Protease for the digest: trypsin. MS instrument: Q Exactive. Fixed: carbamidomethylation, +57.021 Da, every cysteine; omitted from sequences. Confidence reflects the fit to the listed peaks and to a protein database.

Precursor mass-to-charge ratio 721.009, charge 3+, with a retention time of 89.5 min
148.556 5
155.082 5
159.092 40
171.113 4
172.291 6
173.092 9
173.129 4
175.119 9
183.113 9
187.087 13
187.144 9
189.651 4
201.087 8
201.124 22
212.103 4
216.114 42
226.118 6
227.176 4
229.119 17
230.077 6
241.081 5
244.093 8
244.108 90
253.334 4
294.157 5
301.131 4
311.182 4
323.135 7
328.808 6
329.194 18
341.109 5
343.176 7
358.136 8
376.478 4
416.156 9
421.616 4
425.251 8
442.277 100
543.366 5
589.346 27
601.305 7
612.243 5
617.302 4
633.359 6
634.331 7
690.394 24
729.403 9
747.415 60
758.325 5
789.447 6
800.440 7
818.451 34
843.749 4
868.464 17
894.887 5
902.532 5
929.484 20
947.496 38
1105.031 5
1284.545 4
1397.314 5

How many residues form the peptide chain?
Length: 19 residues.

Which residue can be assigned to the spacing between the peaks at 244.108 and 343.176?
The gap amounts to 99.068; the matching residue is valine (V) at residue mass 99.068.

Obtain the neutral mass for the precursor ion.
From (m/z − 1.00728) × 3 we get 2160.005 Da.

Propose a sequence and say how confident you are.
GWVDNWNDQVEAGTFPGRI (0.99)

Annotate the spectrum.
mz,ion
155.082,internal PG
159.092,imm(W)
173.092,internal EA-CO
201.087,internal EA
201.124,internal VE-CO
216.114,a2+
229.119,internal VE
230.077,internal DN
244.093,internal DQ
244.108,b2+
301.131,internal NW
311.182,internal PGR
343.176,b3+
358.136,internal NDQ
416.156,internal DNW
425.251,y4-NH3+
442.277,y4+
589.346,y5+
690.394,y6+
729.403,y7-H2O+
747.415,y7+
758.325,b6+
800.440,y8-H2O+
818.451,y8+
929.484,y9-H2O+
947.496,y9+

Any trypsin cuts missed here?
Missed cleavages: 1; C-terminal to R18.